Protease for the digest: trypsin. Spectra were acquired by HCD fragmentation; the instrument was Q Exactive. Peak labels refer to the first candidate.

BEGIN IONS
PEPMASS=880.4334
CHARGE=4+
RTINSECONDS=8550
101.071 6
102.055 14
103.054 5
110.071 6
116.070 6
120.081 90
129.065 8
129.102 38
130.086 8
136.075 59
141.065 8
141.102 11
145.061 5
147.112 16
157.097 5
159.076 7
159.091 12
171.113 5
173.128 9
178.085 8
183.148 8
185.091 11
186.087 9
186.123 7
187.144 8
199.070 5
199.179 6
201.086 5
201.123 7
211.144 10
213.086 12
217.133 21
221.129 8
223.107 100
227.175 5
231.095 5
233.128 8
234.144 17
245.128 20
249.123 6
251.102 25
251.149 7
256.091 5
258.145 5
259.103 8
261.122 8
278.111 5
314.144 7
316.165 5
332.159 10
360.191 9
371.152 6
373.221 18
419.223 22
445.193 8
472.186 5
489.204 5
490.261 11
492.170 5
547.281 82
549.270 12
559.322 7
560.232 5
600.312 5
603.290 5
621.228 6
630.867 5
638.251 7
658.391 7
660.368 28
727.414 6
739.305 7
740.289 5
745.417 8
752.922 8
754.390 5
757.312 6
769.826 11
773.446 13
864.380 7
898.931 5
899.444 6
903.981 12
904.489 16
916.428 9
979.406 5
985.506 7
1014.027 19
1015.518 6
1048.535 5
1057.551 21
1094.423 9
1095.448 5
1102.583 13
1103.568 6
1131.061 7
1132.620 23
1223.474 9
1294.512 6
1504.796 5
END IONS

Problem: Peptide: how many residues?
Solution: 33 residues long.

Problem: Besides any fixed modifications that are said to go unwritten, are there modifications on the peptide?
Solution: None to report.

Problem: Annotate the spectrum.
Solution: 101.071: Q immonium, 102.055: E immonium, 120.081: F immonium, 129.065: internal-GA, 129.102: y1-H2O, 130.086: y1-NH3, 136.075: Y immonium, 141.065: internal-GT-H2O, 145.061: internal-SG, 147.112: y1, 157.097: internal-SP-CO, 159.076: internal-GT, 171.113: internal-IG, 185.091: internal-SP, 186.087: internal-GQ, 199.179: internal-LI-CO, 213.086: internal-TE-H2O, 217.133: internal-PF-CO, 221.129: internal-FT-CO, 223.107: a2, 227.175: internal-LI, 231.095: internal-TE, 233.128: internal-PY-CO, 234.144: y2, 245.128: internal-PF, 249.123: internal-FT, 251.102: b2, 259.103: internal-SGN, 261.122: internal-PY, 314.144: internal-GAGQ, 332.159: internal-SPF, 360.191: internal-PYV, 373.221: internal-PFK, 419.223: y4, 490.261: y5, 492.170: b5-NH3, 547.281: y6, 630.867: y12²⁺, 638.251: b6-H2O, 660.368: y7, 739.305: b7-H2O, 740.289: b7-NH3, 752.922: y14²⁺, 754.390: y21³⁺, 757.312: b7, 773.446: y8, 903.981: y17²⁺, 904.489: y17²⁺ isotope, 985.506: y18²⁺, 1014.027: y19²⁺, 1048.535: y20-H2O²⁺, 1057.551: y20²⁺, 1131.061: y21²⁺, 1132.620: y11

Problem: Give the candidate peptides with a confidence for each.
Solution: SYSGNFTIGTETFSGYTNSPFKPYVLIGAGQSK, 99%

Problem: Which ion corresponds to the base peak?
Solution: m/z 223.107 is assigned as a2, that is, the first 2 residues (SY), charge 1+, minus CO.